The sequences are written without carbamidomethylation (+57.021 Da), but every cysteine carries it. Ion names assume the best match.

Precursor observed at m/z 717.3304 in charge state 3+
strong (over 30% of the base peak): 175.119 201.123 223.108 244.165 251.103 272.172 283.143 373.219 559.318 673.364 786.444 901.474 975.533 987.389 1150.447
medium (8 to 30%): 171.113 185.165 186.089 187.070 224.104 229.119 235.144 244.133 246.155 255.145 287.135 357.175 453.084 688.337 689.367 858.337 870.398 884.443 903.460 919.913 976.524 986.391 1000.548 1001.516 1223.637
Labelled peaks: 175.119: y1 +R, 272.172: y2 +P, 373.219: y3 +T, 559.318: y5 +SV, 673.364: y6 +N, 786.444: y7 +L, 901.474: y8 +D, 1000.548: y9 +V, 858.337: b9, 987.389: b10 +E, 1150.447: b11 +Y, 255.145: y2-NH3, 884.443: y8-NH3, 187.070: internal DA, 201.123: internal VT, 229.119: internal DL
Hits:
- GFGAHSN(deam)DAEYVDLNSVTPR, probability 85%
Calculated monoisotopic mass: 2148.9712 Da | Precursor mass error: -0.9 ppm | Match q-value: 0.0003 | Observed mass: 2148.969 Da | Residues the ladder does not order: G1-A9, S16-V17

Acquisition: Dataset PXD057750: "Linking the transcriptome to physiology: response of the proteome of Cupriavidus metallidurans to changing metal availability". Sampled organism(s): Cupriavidus metallidurans CH34. The sample: medium: Tris-buffered mineral salt medium with sodium gluconate. The protease used was trypsin. Fragmentation by HCD; spectra measured on Orbitrap Exploris 480.